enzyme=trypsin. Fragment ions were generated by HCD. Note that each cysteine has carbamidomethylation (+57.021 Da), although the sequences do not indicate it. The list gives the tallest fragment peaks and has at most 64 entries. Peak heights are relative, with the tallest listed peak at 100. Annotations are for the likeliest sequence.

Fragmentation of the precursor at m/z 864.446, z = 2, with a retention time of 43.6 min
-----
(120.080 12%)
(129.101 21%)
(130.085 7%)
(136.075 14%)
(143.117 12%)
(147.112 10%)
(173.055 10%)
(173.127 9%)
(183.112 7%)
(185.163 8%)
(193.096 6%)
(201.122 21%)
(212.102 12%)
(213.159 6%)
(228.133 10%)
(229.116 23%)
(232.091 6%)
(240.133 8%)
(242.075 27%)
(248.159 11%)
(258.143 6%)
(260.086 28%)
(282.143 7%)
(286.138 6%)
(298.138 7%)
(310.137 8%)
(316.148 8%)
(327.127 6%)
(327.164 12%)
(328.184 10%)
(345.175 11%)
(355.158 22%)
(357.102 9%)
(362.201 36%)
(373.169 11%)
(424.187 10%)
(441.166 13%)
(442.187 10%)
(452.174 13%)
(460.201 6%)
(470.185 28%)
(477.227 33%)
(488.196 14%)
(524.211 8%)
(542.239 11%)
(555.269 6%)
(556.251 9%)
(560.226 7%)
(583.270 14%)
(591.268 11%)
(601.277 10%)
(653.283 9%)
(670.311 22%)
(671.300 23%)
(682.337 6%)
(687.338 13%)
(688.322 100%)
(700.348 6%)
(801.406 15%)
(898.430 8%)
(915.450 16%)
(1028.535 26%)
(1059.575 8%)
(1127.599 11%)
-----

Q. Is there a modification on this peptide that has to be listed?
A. Yes, report deamidation on N13.

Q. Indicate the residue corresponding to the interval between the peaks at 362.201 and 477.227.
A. The peaks are 115.026 apart, matching asparagine (N) with deamidation with residue mass 115.027.

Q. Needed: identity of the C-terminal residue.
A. Residue: lysine (K).

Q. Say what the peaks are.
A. y6 at 688.322, y3 at 362.201, y4 at 477.227, b5-H2O at 470.185, b3 at 260.086, b3-H2O at 242.075, y9 at 1028.535, internal-ID at 229.116, y6-NH3 at 671.300, y6-H2O at 670.311, b4-H2O at 355.158, y1-H2O at 129.101, internal-SI at 201.122, y8 at 915.450, y7 at 801.406, b5 at 488.196, b6-H2O at 583.270, internal-PN at 212.102, b4 at 373.169, y10 at 1127.599, y3-NH3 at 345.175, y5 at 591.268, y2 at 248.159, b2 at 173.055, internal-DLV at 328.184, internal-IN at 228.133, b6 at 601.277, y1 at 147.112, internal-SI-CO at 173.127, internal-GSI-H2O at 240.133, internal-LV-CO at 185.163, internal-SID at 316.148, y1-NH3 at 130.085, internal-SID-H2O at 298.138, internal-SI-H2O at 183.112, b7 at 700.348, internal-PNN(+0.98) at 327.127, b7-H2O at 682.337, internal-LV at 213.159, a3 at 232.091, y4-NH3 at 460.201, internal-GSI at 258.143

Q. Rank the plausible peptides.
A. DGSIDLVINLPNN(+0.98)NTK (very likely) or DGSIDLVINLPNNN(+0.98)TK (long shot)
Localization is not certain.

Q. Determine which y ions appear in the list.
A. y1, y2, y3, y4, y5, y6, y7, y8, y9 and y10.

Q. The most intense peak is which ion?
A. Identity of m/z 688.322: y6 - the last 6 residues (PNNNTK), charge 1+.